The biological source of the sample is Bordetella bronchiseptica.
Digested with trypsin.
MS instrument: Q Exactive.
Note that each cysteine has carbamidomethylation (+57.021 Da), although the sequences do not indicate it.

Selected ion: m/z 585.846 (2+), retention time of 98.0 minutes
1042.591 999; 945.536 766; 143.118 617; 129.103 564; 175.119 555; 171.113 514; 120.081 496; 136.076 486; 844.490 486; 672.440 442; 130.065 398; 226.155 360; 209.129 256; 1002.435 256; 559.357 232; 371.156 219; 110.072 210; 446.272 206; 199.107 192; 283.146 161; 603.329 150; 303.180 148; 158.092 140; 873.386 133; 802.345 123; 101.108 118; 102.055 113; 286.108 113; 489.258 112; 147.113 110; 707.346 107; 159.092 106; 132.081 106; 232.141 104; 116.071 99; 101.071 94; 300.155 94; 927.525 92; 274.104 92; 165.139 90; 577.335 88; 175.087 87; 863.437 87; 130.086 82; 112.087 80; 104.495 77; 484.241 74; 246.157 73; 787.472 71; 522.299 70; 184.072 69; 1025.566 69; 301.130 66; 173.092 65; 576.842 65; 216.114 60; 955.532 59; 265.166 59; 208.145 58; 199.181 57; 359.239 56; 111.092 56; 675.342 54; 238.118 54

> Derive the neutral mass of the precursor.
Subtract 1.00728 from the m/z and multiply the result by 2: 1169.677 Da.

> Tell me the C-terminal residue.
R, that is, arginine.

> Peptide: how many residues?
Number of residues: 11.

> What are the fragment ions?
y1 = 175.119, y2 = 246.157, y3 = 359.239, y4 = 446.272, y5 = 559.357, y6 = 672.440, y7 = 787.472, y8 = 844.490, y9 = 945.536, y10 = 1042.591, b2 = 226.155, y1-NH3 = 158.092, y9-H2O = 927.525, y10-NH3 = 1025.566, b2-H2O = 208.145, b2-NH3 = 209.129, a1 = 101.108, precursor-H2O 2+ = 576.842, precursor-NH3 2+ = 577.335, internal-PT-CO = 171.113, internal-PT = 199.107, internal-TGD = 274.104, internal-PTGD = 371.156, internal-PTGDI = 484.241, immonium R-NH3 = 112.087

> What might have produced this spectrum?
KPTGDILSIAR
Reliability: firm
Other contenders: n/a

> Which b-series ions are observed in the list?
b2.